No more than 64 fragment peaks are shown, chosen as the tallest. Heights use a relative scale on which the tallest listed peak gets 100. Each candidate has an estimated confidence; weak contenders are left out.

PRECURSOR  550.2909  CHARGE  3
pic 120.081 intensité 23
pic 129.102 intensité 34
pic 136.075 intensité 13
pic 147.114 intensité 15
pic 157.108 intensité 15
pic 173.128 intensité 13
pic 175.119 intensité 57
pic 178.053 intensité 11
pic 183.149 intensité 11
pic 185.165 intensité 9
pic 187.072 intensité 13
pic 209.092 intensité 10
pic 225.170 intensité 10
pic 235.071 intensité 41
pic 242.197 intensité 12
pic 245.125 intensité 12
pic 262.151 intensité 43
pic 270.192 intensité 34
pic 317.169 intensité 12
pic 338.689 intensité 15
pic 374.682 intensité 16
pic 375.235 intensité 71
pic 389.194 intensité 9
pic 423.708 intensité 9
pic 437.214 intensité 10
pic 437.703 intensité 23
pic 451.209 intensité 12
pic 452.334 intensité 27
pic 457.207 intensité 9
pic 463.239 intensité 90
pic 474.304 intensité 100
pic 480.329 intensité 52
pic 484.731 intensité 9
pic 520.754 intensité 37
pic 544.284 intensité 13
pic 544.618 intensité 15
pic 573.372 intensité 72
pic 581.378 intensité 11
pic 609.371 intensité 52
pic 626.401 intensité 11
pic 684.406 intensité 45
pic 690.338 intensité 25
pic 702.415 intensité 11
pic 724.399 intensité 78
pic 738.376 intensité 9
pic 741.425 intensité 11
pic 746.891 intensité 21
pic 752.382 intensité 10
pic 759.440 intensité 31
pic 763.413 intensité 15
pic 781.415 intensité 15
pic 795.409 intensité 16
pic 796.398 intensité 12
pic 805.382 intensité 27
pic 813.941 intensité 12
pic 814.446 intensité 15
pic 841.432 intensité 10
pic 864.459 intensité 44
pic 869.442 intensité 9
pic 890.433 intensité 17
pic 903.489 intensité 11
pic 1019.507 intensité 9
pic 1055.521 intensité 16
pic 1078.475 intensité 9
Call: no peptide assigned

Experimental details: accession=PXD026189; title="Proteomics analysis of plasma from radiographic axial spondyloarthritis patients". The biological source of the sample is Homo sapiens. Sample details: material: depleted plasma; treatment: adalimumab; clinical group: axial spondyloarthritis, non-responder. Proteins were digested with trypsin. Measured on Q Exactive HF.